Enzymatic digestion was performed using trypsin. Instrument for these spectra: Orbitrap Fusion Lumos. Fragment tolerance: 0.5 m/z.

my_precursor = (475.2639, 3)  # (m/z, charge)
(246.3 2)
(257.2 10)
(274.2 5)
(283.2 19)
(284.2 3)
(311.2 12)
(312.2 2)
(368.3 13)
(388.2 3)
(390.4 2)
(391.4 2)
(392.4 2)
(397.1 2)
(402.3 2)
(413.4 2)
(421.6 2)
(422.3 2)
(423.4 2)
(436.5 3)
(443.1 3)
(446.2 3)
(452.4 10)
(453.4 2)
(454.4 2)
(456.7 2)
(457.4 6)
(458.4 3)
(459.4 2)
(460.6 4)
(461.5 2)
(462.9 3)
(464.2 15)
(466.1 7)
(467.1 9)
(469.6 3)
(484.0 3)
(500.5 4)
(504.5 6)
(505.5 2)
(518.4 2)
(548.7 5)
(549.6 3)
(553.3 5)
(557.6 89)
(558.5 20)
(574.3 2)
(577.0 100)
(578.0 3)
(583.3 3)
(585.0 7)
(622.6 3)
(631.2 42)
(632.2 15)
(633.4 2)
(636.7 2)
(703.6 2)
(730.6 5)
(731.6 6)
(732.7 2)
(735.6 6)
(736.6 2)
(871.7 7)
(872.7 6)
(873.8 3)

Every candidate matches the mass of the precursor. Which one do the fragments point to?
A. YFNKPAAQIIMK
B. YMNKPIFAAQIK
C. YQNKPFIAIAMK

A, peptide YFNKPAAQIIMK.

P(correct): 99%
Annotation: [(557.6, "y10++"), (631.2, "y11++"), (283.2, "a2"), (311.2, "b2"), (871.7, "y8"), (504.5, "y4"), (553.3, "b4"), (500.5, "y9++"), (436.5, "y8++"), (391.4, "y3"), (633.4, "b5-NH3"), (505.5, "y4 isotope")]